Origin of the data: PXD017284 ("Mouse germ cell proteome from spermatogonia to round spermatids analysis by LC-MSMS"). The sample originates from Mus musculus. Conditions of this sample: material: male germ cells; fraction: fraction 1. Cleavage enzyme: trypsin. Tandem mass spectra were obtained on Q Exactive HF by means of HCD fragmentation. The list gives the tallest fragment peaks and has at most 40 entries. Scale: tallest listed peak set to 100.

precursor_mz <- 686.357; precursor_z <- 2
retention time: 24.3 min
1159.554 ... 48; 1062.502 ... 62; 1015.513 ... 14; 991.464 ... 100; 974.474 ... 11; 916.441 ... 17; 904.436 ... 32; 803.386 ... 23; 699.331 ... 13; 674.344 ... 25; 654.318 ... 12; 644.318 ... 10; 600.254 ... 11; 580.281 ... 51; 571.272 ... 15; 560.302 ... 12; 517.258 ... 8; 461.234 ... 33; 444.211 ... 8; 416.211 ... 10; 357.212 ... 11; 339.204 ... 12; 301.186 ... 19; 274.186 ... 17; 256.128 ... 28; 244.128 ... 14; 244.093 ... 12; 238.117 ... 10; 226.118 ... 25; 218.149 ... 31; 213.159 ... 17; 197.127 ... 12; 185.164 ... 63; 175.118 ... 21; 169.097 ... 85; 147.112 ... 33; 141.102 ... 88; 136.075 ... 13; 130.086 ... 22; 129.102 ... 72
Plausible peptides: {"LVPASTENVNEAK": "99%"}
Molecular formula: C58H98N16O22
Monoisotopic mass: 1370.7042 Da
Matched intensity: 79%
Cleavages seen: 10 of 12
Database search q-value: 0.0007
Specificity: one end was not made by the enzyme
Order taken from the database: L1-V2, N10-E11
What each peak is:
1159.554 ... 48 = y(11); 1062.502 ... 62 = y(10); 1015.513 ... 14 = ?; 991.464 ... 100 = y(9); 974.474 ... 11 = ?; 916.441 ... 17 = ?; 904.436 ... 32 = y(8); 803.386 ... 23 = y(7); 699.331 ... 13 = ?; 674.344 ... 25 = y(6); 654.318 ... 12 = ?; 644.318 ... 10 = ?; 600.254 ... 11 = ?; 580.281 ... 51 = y(11)^2+; 571.272 ... 15 = y(11)-H2O^2+; 560.302 ... 12 = y(5); 517.258 ... 8 = ?; 461.234 ... 33 = y(4); 444.211 ... 8 = y(4)-NH3; 416.211 ... 10 = ?; 357.212 ... 11 = ?; 339.204 ... 12 = ?; 301.186 ... 19 = ?; 274.186 ... 17 = ?; 256.128 ... 28 = int(PAS); 244.128 ... 14 = ?; 244.093 ... 12 = int(EN); 238.117 ... 10 = int(PAS-H2O); 226.118 ... 25 = ?; 218.149 ... 31 = y(2); 213.159 ... 17 = b(2); 197.127 ... 12 = int(VP); 185.164 ... 63 = a(2); 175.118 ... 21 = ?; 169.097 ... 85 = int(PA); 147.112 ... 33 = y(1); 141.102 ... 88 = int(PA-CO); 136.075 ... 13 = ?; 130.086 ... 22 = y(1)-NH3; 129.102 ... 72 = y(1)-H2O